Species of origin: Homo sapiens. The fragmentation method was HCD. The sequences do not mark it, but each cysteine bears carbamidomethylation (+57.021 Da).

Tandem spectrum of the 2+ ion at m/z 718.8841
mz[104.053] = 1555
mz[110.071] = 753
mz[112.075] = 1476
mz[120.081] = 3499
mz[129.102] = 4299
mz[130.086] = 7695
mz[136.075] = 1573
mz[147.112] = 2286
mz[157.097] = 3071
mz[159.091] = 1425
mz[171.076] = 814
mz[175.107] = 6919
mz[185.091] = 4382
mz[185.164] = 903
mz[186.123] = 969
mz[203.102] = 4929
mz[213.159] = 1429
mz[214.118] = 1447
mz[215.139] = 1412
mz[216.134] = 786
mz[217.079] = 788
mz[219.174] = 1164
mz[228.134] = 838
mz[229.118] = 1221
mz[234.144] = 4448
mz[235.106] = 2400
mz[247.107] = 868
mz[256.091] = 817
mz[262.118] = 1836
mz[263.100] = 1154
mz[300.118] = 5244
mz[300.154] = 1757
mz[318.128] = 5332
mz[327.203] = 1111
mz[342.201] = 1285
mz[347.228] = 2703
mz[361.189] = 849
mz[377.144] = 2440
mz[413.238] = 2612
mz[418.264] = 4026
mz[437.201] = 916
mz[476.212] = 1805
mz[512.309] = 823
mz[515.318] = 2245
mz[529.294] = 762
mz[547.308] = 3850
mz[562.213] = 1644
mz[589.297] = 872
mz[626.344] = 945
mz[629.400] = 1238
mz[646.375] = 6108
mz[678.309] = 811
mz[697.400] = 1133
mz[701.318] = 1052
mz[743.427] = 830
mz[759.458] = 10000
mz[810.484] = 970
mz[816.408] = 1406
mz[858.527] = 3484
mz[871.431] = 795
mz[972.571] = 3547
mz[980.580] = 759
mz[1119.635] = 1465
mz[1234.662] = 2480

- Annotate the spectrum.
  y1 +K (147.112), y2 +S (234.144), y3 +L (347.228), y4 +A (418.264), y5 +E (547.308), y6 +V (646.375), y7 +I (759.458), y8 +V (858.527), y9 +N (972.571), y10 +F (1119.635), y11 +D (1234.662), b2 +TT (203.102), b3 +D (318.128), b6 +FNV (678.309), y1-H2O (129.102), y1-NH3 (130.086), y2-H2O (216.134), y5-H2O (529.294), b2-H2O (185.091), b3-H2O (300.118), b5-NH3 (562.213), a2 (175.107), int(VI-CO) (185.164), int(NV-CO) (186.123), int(VI) (213.159), int(NV) (214.118), int(TD) (217.079), int(VE) (229.118), int(DF-CO) (235.106), int(FN) (262.118), int(DF) (263.100), int(VEA) (300.154), int(NVI) (327.203), int(IVE) (342.201), int(FNV) (361.189), int(DFN) (377.144), int(IVEA) (413.238), int(DFNV) (476.212), Imm-F (120.081)

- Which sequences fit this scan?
  TTDFNVIVEALSK (0.99)

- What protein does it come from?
  Lupus La protein (SSB, P05455), residues 62 to 74.

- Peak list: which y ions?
  y1, y2, y3, y4, y5, y6, y7, y8, y9, y10 and y11.

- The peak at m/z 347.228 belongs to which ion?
  m/z: 347.228 | Ion: y3 | Description: the last 3 residues (LSK), charge 1+

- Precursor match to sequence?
  Using the theoretical m/z of 718.8852, one obtains an error of -1.5 ppm.